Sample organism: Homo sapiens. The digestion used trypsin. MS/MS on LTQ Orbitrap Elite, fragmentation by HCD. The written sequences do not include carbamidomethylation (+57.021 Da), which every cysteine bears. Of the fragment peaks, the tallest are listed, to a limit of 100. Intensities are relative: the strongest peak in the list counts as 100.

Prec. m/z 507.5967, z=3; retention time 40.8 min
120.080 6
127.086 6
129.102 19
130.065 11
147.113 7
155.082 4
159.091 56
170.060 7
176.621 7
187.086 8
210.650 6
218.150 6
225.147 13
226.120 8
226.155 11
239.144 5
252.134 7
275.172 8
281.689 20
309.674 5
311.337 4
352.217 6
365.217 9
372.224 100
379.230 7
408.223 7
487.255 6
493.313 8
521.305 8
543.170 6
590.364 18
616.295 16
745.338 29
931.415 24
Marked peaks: 127.086 is internal-GP-CO, 129.102 is y1-H2O+, 147.113 is y1+, 155.082 is internal-GP, 159.091 is Imm-W, 218.150 is y2+, 226.120 is internal-PGA, 226.155 is b2+, 239.144 is b5++, 252.134 is internal-GPP, 275.172 is y3+, 365.217 is internal-GPPL, 372.224 is y4+, 487.255 is y5+, 590.364 is b6+, 616.295 is y6+, 745.338 is y7+, 931.415 is y8+
Plausible peptides: {"PKGPPLWEEDPGAK": "99%"}
Chemical formula: C70H105N17O21; Monoisotopic mass: 1519.7671 Da; Precursor mass error: +0.8 ppm; Explained intensity: 72%; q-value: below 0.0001; Protein: Protein disulfide-isomerase A5 (PDIA5, Q14554); Residues: 138-151; Order not shown by the fragments: P1-K2, G3-P5